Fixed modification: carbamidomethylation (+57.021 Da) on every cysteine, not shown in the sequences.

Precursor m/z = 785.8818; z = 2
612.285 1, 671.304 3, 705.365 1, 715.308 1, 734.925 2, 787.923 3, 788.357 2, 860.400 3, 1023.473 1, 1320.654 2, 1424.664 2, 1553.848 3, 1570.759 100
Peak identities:
1320.65 y10
1424.66 b11
1570.76 precursor
Candidates, best first: {"YSEQHK(+86.04)EAAFFK": 0.25, "YSEQHKEAAFFK(+86.04)": 0.10}

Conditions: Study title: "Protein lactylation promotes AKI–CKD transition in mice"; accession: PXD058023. The sample is from Mus musculus. Digest: trypsin. Instrument | timsTOF Pro. Multiply charged fragments may be listed at their singly charged m/z, since the data were charge-deconvoluted.